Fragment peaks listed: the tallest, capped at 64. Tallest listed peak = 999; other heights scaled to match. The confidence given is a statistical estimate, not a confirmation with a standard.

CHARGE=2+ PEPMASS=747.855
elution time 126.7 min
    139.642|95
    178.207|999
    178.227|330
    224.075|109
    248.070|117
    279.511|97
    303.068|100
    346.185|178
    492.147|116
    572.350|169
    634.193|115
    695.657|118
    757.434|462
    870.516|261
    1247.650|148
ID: SC(cam)DDFLGQLLNGR
Confidence: fairly confident
Mods: carbamidomethylation on C2
Elemental formula: C62H99N19O22S
Matched intensity: 39%
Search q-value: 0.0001
Observed mass: 1493.695 Da
Residues whose order the peaks leave open: S1-C2, D3-F5, G7-Q8, N11-R13
Labelled peaks: 248.070 is b2, 346.185 is y3, 572.350 is y5, 757.434 is y7, 870.516 is y8, 1247.650 is y11

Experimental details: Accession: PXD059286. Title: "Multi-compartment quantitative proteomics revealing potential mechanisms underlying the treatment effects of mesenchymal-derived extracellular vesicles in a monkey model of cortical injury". The sample derives from Macaca mulatta. Sample details: material: depleted plasma; health: cortical injury of primary motor cortex; time: 14 days after injury (before second infusion). Peptides were produced with trypsin as the protease. The peptide ions were fragmented by HCD; the mass spectrometer was Orbitrap Fusion Lumos.